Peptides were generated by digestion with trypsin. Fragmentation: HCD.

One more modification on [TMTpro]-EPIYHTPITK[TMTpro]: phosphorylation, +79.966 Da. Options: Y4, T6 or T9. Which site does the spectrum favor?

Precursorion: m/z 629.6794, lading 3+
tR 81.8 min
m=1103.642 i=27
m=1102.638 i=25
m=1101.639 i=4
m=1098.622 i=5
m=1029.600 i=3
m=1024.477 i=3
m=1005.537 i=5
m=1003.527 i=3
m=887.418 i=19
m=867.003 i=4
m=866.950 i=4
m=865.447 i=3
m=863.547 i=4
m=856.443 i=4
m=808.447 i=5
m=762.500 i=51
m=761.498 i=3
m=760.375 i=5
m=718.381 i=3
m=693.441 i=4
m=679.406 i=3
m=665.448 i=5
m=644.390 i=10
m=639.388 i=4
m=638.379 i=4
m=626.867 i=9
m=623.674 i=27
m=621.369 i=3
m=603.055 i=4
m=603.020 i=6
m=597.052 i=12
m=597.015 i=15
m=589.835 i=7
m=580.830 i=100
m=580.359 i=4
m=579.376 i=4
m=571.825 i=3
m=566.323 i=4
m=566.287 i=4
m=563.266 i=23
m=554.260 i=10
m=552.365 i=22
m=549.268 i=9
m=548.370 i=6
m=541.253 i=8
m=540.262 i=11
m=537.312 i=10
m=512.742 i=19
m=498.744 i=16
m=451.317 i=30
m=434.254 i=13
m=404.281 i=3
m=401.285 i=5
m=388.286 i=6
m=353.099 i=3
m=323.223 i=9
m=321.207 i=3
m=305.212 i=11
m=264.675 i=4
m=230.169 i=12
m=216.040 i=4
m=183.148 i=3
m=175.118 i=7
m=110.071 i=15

The ion evidence from b5 2+ at 512.742, y5 at 863.547 and b4 at 887.418 matches a modified Y4 and not a modification on T6. On the basis of y2 at 552.365, b6 2+ at 563.266 and y4 at 762.500, the site that fits is Y4, not T9. Assigned site Y4: [TMTpro]-EPIY[Phospho]HTPITK[TMTpro].

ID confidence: secure, 99%
Marked peaks: y1 = 451.317 | y2 = 552.365 | y3 = 665.448 | y4 = 762.500 | y5 = 863.547 | b1 = 434.254 | b3 = 644.390 | b4 = 887.418 | b5 = 1024.477 | b5 2+ = 512.742 | b6 2+ = 563.266 | y9-H2O 2+ = 718.381 | b6-H2O 2+ = 554.260 | prec-H3PO4 3+ = 597.015 | prec-H2O 3+ = 623.674 | immonium H = 110.071 | immonium Y(ph) = 216.040 | tag ion = 305.212